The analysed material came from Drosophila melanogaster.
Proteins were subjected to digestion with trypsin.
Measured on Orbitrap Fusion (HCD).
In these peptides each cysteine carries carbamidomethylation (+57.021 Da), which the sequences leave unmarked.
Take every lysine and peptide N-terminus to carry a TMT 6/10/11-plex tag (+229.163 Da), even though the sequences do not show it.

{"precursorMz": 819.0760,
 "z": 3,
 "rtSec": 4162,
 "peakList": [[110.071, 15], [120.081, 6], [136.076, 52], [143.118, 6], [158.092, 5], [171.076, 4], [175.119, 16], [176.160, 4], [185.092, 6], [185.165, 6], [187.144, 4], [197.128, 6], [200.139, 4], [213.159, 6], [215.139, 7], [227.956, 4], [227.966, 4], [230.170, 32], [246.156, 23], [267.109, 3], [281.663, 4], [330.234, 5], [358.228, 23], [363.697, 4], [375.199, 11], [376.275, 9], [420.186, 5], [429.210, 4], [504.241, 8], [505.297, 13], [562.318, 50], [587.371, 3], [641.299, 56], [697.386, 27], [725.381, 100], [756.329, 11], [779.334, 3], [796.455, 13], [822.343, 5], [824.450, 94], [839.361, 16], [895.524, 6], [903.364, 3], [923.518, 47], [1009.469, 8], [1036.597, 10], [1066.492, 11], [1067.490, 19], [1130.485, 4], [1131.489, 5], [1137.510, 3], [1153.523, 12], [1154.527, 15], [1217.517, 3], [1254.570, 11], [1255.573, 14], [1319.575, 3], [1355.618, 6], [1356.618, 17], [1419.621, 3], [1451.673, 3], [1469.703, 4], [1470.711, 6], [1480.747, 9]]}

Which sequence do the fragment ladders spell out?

Since the precursor at m/z 819.0760 has charge 3+, its neutral mass is 2454.206 Da.

y ions: C-terminus first, starting mass water plus a proton (19.018):
y1 175.119: +156.101 = R
y2 246.156: +71.037 = A
y3 375.199: +129.043 = E
y4 504.241: +129.042 = E
y5 641.299: +137.058 = H
y6 756.329: +115.030 = D
y7 903.364: +147.035 = M(+15.99)
y(n) 1130.485: +227.121 = maybe A + R, or L/I + N, or Q + V; order not shown
y(n) 1217.517: +87.032 = S
y(n) 1419.621: +202.104 = maybe T + T
Remaining mass between the last y ion and MH+: 1035.59 = a stretch of undetermined residues

Series: b; read from: N-terminus; start: a proton (1.007):
b1 358.228: +357.221 = Q with the terminal +229.16
b2 505.297: +147.069 = F
b3 562.318: +57.021 = G
b4 725.381: +163.063 = Y
b5 824.450: +99.069 = V
b6 923.518: +99.068 = V
b7 1036.597: +113.079 = L/I

These steps get as far as QFGYVVL{202.104}S{227.121}M[Oxidation]DHEEAR, leaving the gaps open. L = Leu or Ile.

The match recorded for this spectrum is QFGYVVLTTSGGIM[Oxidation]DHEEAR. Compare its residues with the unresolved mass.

TT weighs 202.095, for the gap of 202.104.
GGI weighs 227.127, for the gap of 227.121.
Peptide mass: 2454.205 Da (calculated).

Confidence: very strong, 99%
Fragment ions:
110.071: imm(H)
120.081: imm(F)
136.076: imm(Y)
158.092: y1-17
175.119: y1
185.165: internal VL-28
187.144: internal LT-28
197.128: internal LT-18
213.159: internal VL
215.139: internal LT
230.170: tag ion
246.156: y2
267.109: internal HE
330.234: a1
358.228: b1
375.199: y3
504.241: y4
505.297: b2
562.318: b3
641.299: y5
697.386: a4
725.381: b4
756.329: y6
796.455: a5
824.450: b5
839.361: y7-64
895.524: a6
903.364: y7
923.518: b6
1009.469: y9-64
1036.597: b7
1066.492: y10-64
1130.485: y10
1153.523: y11-64
1154.527: y11-64 13C
1217.517: y11
1254.570: y12-64
1255.573: y12-64 13C
1355.618: y13-64
1419.621: y13